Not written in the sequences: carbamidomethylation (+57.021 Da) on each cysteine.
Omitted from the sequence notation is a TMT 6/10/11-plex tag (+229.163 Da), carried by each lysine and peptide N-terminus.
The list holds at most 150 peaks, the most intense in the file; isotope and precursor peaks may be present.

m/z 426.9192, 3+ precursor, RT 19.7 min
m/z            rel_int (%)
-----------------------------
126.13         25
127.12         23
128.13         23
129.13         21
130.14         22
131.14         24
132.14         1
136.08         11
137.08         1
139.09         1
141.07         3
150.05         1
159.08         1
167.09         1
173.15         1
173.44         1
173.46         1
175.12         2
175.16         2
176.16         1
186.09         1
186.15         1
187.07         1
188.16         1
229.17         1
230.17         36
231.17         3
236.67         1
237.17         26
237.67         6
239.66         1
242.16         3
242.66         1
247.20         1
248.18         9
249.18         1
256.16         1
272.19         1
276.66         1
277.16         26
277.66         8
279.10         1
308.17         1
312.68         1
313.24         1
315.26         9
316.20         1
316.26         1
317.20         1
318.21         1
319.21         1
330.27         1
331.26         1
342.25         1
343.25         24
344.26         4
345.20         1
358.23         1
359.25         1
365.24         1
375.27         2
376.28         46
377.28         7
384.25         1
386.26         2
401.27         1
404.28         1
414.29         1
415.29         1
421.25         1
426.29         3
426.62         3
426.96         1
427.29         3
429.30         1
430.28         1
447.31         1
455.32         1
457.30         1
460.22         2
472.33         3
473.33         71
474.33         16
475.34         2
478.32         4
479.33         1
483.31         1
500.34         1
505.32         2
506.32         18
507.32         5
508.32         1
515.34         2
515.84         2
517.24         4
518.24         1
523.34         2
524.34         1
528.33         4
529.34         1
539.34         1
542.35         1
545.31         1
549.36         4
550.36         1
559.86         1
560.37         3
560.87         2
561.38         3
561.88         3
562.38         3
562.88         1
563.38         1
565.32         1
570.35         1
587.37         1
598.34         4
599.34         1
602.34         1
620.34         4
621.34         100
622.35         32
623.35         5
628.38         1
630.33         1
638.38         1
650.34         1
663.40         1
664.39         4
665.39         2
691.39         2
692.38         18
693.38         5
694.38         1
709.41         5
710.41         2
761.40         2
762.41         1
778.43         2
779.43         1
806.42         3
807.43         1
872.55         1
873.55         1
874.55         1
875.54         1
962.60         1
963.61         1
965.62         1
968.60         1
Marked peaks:
376.28	y1 +K
473.33	y2 +P
237.17	y2++
587.37	y3 +N
343.25	b1 +L
506.32	b2 +Y
621.34	b3 +D
692.38	b4 +A
806.42	b5 +N
359.25	y1-NH3
455.32	y2-H2O
570.35	y3-NH3
315.26	a1
478.32	a2
664.39	a4
778.43	a5
159.08	internal-DA-CO
186.09	internal-AN
187.07	internal-DA
279.10	internal-YD
136.08	Y immonium
230.17	tag ion
126.13	reporter
127.12	reporter
128.13	reporter
129.13	reporter
130.14	reporter
131.14	reporter
132.14	reporter 13C
137.08	Y immonium 13C
231.17	tag ion 13C
237.67	y2++ 13C
316.26	a1 13C
344.26	b1 13C
377.28	y1 13C
474.33	y2 13C
475.34	y2 13C2
479.33	a2 13C
507.32	b2 13C
508.32	b2 13C2
622.35	b3 13C
623.35	b3 13C2
665.39	a4 13C
693.38	b4 13C
779.43	a5 13C
807.43	b5 13C
Candidates:
1. LYDANPK (firm)
Modified residues: only the fixed ones | Formula: C53[13C]8H97N11[15N]2O16 | Theoretical neutral mass: 1277.7385 Da | Mass error: -2.2 ppm | Matched intensity: 76% | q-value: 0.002

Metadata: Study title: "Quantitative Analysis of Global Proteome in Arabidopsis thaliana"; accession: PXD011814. Source species: Arabidopsis thaliana. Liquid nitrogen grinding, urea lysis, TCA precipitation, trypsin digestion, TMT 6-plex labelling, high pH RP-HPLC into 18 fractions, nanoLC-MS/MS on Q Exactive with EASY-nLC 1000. The sample: material: seedling. The proteins underwent trypsin digestion. How were the spectra acquired? On Q Exactive, using HCD.